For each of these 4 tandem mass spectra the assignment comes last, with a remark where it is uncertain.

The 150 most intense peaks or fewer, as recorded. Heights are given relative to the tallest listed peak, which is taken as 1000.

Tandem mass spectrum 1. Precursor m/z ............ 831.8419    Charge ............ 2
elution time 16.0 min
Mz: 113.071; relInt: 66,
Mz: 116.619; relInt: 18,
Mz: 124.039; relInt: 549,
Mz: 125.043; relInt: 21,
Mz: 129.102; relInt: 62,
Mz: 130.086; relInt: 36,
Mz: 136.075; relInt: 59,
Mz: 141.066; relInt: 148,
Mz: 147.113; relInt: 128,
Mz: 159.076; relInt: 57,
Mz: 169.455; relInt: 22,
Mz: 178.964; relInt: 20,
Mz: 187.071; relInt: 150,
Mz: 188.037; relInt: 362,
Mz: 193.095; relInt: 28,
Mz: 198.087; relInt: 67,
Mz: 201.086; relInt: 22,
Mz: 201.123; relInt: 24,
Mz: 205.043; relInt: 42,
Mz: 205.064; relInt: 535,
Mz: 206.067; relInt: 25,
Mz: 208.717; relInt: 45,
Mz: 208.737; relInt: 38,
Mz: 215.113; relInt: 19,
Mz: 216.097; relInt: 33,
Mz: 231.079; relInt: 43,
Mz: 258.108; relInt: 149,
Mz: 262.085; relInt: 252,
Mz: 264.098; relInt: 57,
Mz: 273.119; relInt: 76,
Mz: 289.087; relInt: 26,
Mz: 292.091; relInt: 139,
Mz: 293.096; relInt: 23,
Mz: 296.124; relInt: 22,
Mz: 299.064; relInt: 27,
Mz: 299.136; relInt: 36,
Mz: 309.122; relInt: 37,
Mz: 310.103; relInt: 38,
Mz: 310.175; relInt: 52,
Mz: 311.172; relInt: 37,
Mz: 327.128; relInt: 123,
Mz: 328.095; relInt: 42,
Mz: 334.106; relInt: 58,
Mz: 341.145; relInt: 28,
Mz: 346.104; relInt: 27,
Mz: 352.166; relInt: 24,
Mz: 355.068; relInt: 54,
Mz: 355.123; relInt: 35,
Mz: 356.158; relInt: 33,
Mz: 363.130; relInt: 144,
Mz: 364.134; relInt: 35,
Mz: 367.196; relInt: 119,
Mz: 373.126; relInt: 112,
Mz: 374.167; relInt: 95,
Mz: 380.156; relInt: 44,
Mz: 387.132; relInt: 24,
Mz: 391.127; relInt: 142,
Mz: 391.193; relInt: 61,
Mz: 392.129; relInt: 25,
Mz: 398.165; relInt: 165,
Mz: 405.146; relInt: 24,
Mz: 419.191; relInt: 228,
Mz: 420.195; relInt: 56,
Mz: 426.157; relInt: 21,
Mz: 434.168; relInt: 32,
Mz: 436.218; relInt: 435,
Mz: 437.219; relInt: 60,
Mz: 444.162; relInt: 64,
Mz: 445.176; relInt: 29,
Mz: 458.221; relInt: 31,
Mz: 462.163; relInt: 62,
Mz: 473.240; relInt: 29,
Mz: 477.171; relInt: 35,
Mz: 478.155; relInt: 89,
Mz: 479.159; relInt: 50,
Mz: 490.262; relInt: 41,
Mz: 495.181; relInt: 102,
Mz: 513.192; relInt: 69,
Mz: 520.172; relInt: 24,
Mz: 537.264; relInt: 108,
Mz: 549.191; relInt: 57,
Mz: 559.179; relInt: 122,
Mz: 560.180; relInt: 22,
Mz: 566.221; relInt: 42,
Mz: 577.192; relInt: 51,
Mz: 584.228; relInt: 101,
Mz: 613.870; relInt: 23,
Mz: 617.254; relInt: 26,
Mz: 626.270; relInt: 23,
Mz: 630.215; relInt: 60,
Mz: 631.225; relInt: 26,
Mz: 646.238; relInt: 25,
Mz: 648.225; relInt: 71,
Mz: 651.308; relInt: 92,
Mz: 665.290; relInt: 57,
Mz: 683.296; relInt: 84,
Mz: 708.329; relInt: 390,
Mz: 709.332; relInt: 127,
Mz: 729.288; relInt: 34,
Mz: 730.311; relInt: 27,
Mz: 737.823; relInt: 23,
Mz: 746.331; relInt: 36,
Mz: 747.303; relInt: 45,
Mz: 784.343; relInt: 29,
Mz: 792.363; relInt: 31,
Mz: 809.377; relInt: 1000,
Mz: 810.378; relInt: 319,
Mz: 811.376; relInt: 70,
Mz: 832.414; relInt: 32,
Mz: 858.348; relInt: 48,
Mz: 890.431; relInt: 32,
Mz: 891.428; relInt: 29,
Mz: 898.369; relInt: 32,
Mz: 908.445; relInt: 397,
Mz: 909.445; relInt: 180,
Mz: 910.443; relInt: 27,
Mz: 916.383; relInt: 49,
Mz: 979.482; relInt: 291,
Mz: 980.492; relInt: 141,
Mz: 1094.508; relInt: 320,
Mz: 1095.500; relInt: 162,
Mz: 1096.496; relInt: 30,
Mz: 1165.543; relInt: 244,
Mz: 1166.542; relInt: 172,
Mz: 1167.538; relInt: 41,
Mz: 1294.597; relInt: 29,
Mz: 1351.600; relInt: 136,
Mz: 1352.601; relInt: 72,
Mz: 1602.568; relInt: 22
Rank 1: GM(+15.99)GEADSVTGNTC(+57.02)GYK - 0.80
Labelled peaks:
  129.102 y1-H2O
  130.086 y1-NH3
  136.075 imm. Y
  141.066 b2-CH4SO
  147.113 y1
  198.087 b3-CH4SO
  205.064 b2
  206.067 b2 isotope
  262.085 b3
  310.175 y2
  327.128 b4-CH4SO
  363.130 a4
  364.134 a4 isotope
  367.196 y3
  391.127 b4
  392.129 b4 isotope
  398.165 b5-CH4SO
  434.168 a5
  462.163 b5
  513.192 b6-CH4SO
  559.179 b6-H2O
  560.180 b6-H2O isotope
  577.192 b6

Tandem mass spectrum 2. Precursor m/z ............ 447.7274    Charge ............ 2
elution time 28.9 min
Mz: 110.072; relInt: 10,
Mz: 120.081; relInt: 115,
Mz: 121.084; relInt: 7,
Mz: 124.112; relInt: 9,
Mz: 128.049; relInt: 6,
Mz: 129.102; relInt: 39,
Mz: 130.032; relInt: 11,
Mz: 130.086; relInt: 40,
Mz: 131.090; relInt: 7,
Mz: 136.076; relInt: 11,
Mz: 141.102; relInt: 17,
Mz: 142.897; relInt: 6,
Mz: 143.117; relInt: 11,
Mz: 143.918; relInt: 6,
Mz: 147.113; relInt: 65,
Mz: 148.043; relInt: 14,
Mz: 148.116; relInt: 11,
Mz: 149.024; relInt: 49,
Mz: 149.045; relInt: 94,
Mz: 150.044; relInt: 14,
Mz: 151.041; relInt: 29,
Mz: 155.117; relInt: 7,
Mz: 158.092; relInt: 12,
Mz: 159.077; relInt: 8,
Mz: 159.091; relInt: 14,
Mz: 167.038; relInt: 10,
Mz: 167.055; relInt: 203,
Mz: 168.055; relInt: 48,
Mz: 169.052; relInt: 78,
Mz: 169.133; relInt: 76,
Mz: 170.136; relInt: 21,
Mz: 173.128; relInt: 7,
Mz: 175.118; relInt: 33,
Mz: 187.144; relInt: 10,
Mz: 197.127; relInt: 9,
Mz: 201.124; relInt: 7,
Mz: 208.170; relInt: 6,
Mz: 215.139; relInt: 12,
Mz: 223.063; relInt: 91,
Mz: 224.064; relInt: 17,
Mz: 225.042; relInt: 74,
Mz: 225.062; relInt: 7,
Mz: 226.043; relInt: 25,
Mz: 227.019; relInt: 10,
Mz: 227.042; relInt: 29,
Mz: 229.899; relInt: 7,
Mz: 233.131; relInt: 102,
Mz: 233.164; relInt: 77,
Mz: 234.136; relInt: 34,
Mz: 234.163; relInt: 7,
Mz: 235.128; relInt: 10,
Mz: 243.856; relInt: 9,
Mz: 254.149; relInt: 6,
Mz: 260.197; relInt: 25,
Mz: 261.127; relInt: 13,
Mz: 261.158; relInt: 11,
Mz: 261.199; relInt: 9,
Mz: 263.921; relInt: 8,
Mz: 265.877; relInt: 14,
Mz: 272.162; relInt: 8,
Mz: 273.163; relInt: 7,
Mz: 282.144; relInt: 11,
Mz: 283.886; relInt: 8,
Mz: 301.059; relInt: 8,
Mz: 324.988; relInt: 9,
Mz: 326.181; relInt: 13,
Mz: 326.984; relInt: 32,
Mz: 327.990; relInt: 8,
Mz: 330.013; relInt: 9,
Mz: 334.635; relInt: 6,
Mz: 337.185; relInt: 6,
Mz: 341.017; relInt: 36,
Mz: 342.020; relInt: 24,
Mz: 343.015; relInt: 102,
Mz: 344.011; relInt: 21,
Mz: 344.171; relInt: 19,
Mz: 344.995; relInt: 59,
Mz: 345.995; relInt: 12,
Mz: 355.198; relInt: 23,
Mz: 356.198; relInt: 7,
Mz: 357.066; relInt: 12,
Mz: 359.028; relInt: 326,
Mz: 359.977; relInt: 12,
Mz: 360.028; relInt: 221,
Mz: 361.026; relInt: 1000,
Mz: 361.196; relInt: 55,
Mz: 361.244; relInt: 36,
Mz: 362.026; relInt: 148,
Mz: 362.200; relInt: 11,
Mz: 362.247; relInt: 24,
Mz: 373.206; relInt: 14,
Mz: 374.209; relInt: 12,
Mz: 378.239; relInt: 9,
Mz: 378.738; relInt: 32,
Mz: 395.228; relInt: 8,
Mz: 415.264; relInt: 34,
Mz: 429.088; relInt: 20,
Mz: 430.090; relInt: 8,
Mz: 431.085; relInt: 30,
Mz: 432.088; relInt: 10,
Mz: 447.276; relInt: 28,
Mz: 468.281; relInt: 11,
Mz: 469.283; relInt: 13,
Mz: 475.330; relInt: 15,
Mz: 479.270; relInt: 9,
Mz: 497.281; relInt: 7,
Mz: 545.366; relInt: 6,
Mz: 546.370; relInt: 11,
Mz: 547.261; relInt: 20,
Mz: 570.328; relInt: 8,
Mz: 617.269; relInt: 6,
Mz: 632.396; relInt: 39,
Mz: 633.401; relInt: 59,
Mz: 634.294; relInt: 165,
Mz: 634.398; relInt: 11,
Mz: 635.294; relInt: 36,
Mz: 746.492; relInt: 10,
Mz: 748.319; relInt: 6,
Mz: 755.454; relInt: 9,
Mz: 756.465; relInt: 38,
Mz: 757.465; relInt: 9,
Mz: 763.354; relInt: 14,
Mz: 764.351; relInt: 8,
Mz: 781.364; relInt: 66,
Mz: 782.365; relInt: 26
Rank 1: IFSGEWR - 0.80
Labelled peaks:
  120.081 imm. F
  121.084 imm. F isotope
  158.092 y1-NH3
  159.091 imm. W
  175.118 y1
  233.164 a2
  261.158 b2
  344.171 y2-NH3
  361.196 y2
  362.200 y2 isotope
  547.261 y4
  617.269 y5-NH3
  634.294 y5
  635.294 y5 isotope
  763.354 y6-H2O
  764.351 y6-H2O isotope
  781.364 y6
  782.365 y6 isotope

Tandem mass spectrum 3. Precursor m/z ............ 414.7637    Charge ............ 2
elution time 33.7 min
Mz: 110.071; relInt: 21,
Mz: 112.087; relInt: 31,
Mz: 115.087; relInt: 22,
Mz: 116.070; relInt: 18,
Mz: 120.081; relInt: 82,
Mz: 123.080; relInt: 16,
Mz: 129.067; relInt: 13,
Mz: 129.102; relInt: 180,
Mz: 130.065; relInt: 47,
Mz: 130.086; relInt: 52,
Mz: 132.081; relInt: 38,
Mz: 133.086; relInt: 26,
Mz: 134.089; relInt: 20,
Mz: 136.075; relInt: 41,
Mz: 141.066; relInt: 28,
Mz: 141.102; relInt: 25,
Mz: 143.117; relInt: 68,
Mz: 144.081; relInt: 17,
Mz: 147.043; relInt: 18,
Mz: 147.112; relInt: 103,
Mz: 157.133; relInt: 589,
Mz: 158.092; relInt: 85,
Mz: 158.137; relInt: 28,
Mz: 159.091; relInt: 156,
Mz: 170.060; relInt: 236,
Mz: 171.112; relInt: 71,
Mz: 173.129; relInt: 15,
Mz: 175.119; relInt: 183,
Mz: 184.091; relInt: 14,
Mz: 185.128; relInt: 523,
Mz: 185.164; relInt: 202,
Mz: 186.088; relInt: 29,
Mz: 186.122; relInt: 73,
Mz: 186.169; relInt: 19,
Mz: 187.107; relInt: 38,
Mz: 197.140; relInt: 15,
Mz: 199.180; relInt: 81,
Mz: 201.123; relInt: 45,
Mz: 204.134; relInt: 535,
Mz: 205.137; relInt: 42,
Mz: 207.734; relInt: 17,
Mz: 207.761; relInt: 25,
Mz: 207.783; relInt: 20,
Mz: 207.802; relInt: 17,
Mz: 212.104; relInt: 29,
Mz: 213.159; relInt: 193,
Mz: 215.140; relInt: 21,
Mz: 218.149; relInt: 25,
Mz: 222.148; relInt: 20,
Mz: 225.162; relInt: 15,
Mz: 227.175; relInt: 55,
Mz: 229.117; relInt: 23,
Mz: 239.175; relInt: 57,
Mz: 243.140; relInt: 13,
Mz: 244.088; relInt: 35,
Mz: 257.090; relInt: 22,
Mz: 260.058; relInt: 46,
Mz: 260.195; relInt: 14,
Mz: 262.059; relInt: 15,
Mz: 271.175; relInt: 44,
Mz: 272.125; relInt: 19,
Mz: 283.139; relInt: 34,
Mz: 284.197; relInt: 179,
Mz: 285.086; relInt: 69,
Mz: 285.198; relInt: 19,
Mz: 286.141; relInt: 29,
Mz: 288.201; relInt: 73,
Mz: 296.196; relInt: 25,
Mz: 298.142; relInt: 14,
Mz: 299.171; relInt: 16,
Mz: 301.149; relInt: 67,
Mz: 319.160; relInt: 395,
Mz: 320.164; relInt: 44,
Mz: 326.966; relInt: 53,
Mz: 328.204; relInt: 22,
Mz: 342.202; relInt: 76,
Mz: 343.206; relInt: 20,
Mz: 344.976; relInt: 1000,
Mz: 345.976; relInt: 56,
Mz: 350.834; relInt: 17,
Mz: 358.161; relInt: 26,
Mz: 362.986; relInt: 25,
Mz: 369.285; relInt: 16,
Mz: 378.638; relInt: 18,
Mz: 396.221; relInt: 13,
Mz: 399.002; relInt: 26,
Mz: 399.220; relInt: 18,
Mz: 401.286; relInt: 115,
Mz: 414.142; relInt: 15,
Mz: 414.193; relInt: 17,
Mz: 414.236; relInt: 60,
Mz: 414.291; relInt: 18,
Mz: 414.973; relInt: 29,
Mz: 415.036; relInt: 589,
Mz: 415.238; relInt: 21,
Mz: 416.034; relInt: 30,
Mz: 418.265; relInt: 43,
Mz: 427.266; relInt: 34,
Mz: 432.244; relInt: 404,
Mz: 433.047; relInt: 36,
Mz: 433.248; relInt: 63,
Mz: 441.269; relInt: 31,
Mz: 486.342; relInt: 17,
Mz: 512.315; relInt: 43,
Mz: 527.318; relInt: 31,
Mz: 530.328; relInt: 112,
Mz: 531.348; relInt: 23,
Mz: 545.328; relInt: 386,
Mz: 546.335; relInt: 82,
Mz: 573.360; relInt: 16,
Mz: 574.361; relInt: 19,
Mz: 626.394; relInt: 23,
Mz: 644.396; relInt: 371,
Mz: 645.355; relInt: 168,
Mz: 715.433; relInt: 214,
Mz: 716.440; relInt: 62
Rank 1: LAVLLDGK - 0.98
Backbone bonds with an ion: 7 of 7
Labelled peaks:
  129.102 y1-H2O
  130.086 y1-NH3
  143.117 internal-AV-CO
  147.112 y1
  157.133 a2
  158.137 a2 isotope
  171.112 internal-AV
  185.128 b2
  185.164 internal-VL-CO
  186.122 y2-H2O
  186.169 internal-VL-CO isotope
  187.107 y2-NH3
  199.180 internal-LL-CO
  201.123 internal-LD-CO
  204.134 y2
  205.137 y2 isotope
  213.159 internal-VL
  227.175 internal-LL
  229.117 internal-LD
  284.197 b3
  285.198 b3 isotope
  286.141 internal-LDG
  301.149 y3-H2O
  319.160 y3
  320.164 y3 isotope
  342.202 internal-LLD
  343.206 internal-LLD isotope
  399.220 internal-LLDG
  414.236 y4-H2O
  432.244 y4
  433.248 y4 isotope
  441.269 internal-VLLD
  527.318 y5-H2O
  545.328 y5
  546.335 y5 isotope
  644.396 y6
  715.433 y7
  716.440 y7 isotope

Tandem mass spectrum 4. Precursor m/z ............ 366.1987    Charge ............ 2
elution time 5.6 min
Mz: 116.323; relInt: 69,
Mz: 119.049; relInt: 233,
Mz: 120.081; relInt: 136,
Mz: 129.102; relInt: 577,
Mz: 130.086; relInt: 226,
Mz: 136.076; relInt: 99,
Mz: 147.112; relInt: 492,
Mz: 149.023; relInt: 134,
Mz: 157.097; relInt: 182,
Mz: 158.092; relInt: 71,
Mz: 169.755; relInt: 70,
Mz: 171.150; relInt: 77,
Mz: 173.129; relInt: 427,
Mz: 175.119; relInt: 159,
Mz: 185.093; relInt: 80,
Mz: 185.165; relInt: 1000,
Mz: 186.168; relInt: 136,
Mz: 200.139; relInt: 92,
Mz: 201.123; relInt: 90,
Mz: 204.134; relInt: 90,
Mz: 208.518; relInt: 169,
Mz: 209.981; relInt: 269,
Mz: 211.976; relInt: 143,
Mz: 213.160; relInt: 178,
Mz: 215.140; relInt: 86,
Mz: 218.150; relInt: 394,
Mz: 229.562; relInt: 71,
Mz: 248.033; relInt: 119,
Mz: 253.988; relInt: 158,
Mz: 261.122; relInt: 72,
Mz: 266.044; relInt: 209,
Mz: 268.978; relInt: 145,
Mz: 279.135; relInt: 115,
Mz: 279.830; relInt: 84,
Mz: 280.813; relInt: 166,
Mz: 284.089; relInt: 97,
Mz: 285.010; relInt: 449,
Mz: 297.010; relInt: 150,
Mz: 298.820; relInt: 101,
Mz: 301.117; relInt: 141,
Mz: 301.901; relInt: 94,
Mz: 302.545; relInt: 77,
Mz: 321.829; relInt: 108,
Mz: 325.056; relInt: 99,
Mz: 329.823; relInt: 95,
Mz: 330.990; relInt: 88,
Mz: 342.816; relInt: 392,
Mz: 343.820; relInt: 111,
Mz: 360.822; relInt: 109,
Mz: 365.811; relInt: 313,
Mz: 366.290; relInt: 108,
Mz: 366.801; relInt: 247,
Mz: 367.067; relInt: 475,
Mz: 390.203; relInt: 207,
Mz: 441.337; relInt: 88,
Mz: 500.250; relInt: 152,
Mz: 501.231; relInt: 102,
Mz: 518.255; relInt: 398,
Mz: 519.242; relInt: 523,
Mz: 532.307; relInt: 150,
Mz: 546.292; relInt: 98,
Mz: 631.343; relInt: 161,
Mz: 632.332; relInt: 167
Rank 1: VIEGDAK - 0.90
Backbone bonds with an ion: 5 of 6
Labelled peaks:
  129.102 y1-H2O
  130.086 y1-NH3
  147.112 y1
  185.165 a2
  186.168 a2 isotope
  200.139 y2-H2O
  201.123 y2-NH3
  213.160 b2
  218.150 y2
  390.203 y4
  501.231 y5-H2O
  519.242 y5
  632.332 y6

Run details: Proteins were digested with trypsin. The fragmentation method was HCD, and the measurements were made on Q Exactive.